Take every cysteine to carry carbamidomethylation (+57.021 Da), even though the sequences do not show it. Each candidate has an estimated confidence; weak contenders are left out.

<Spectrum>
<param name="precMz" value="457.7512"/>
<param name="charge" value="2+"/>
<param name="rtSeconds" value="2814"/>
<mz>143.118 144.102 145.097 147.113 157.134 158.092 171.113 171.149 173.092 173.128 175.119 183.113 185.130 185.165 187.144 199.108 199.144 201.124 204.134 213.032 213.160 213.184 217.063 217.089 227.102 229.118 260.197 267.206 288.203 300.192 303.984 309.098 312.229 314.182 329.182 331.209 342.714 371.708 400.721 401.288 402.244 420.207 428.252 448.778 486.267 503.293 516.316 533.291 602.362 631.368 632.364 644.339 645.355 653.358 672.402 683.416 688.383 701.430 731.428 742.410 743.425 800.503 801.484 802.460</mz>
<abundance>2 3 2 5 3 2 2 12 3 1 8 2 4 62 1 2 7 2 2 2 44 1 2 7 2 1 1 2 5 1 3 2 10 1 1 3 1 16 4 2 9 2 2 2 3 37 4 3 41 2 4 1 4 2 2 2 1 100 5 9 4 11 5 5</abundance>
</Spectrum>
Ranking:
1. ATPEDLIR (0.90)
Chemical formula: C39H67N11O14
Theoretical neutral mass: 913.4869 Da
Mass error: +1.0 ppm
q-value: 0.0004
Precursor neutral mass: 913.488 Da
Peak annotations: y6^2 at 371.708, y6 at 742.410, y1 at 175.119, y2 at 288.203, y4 at 516.316, y5 at 645.355, b2 at 173.092, a2 at 145.097, y1-17 at 158.092, y3 at 401.288, y5-18^2 at 314.182
Probable second peptide in the scan: IAVVLTDGK (2+), giving y1 at 147.113, b2 at 185.130, y2 at 204.134, y4 at 420.207, y5 at 533.291, y6 at 632.364, y7 at 731.428

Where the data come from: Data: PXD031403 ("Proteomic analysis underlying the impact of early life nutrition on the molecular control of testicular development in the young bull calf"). Sample: Bos taurus. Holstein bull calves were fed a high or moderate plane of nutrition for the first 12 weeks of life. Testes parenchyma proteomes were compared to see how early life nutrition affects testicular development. Recorded for this sample: material: testes parenchyma. Proteolysis was carried out with trypsin. Recorded with HCD fragmentation (instrument: Q Exactive).